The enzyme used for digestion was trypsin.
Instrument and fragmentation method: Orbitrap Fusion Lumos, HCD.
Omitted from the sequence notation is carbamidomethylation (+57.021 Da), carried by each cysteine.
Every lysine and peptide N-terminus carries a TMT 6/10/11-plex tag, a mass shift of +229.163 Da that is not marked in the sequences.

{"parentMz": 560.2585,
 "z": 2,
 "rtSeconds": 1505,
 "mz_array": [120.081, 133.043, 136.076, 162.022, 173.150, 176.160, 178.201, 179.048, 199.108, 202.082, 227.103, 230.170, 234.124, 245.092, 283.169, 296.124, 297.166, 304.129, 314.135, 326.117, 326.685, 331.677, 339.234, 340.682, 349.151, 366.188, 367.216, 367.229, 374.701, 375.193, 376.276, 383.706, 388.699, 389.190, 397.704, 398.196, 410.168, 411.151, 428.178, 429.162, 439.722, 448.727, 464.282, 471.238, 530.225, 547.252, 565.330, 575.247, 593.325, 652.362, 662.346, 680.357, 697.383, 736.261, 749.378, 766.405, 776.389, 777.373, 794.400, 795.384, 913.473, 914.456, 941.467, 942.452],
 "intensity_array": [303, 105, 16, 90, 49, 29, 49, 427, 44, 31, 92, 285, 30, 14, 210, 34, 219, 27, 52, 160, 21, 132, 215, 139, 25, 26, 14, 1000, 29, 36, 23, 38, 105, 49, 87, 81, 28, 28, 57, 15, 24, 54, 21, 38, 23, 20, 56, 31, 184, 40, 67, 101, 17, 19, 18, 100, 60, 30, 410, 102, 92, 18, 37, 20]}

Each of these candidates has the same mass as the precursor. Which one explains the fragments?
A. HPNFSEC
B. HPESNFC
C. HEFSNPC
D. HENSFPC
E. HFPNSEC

Final answer: B, HPESNFC. Matched b and y fragment ions: 5 for A, 11 for B, 4 for C, 4 for D and 4 for E.

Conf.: confident, 98%
Fragment matches: imm. F (120.081), imm. C(cam) (133.043), y1+ (179.048), int PE-CO (199.108), int SN (202.082), int PE (227.103), tag ion (230.170), int PES-H2O (296.124), int PES (314.135), y2+ (326.117), b4-H2O++ (331.677), a1+ (339.234), b4++ (340.682), int SNF (349.151), b1+ (367.229), b5-H2O++ (388.699), b5-NH3++ (389.190), b5++ (397.704), int PESN (428.178), b2+ (464.282), b6++ (471.238), a3+ (565.330), int PESNF (575.247), b3+ (593.325), a4+ (652.362), b4-H2O+ (662.346), b4+ (680.357), y6-NH3+ (736.261), a5+ (766.405), b5-H2O+ (776.389), b5-NH3+ (777.373), b5+ (794.400), a6+ (913.473), b6+ (941.467)